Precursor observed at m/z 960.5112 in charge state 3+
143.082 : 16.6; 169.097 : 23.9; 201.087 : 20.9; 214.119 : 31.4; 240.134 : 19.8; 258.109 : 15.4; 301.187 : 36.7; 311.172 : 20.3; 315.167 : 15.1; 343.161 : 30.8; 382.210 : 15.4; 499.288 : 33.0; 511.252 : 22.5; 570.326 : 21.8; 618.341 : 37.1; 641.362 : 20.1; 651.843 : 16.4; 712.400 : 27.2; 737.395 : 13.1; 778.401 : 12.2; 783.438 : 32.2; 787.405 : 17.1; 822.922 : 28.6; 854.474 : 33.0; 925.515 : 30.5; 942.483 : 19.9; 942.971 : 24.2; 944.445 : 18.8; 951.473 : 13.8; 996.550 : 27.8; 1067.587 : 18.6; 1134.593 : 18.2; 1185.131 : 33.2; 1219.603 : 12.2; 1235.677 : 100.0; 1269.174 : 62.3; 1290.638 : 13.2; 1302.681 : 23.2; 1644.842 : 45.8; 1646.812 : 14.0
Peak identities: 301.187 -> y3 +PGK, 499.288 -> y5 +PT, 570.326 -> y6 +A, 641.362 -> y7 +A, 712.400 -> y8 +A, 783.438 -> y9 +A, 854.474 -> y10 +A, 925.515 -> y11 +A, 996.550 -> y12 +A, 1067.587 -> y13 +A, 1235.677 -> y15 +PA, 618.341 -> y15(2+), 1185.131 -> y27(2+), 1269.174 -> y29(2+) +PA, 143.082 -> b2 +AA, 214.119 -> b3 +A, 343.161 -> b4 +E, 511.252 -> b6 +PA, 787.405 -> b17(2+), 1644.842 -> b18 +A, 822.922 -> b18(2+), 942.483 -> b21(2+) +PAA, 778.401 -> b17-H2O(2+), 315.167 -> a4, 169.097 -> internal-PA, 201.087 -> internal-AE, 240.134 -> internal-AAP, 311.172 -> internal-AAPA, 382.210 -> internal-PAAAA
Best hit: AAAEPAPPARPLESGSAAPAAAAAAAAAPTPGK
Assignment confidence: 99%
Modified residues: none | Molecular formula: C125H203N37O41 | Monoisotopic mass: 2878.4937 Da | Error: +6.3 ppm | Explained intensity: 82% | Bond coverage: 16 of 32 | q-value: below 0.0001

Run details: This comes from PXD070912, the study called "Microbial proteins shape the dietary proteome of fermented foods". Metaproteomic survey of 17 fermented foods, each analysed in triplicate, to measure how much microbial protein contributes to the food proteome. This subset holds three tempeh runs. The sample: material: tempeh; extract: SDS lysate, S-Trap tryptic peptides. Proteins were digested with trypsin. Acquisition details: instrument Orbitrap Exploris 480, fragmentation HCD.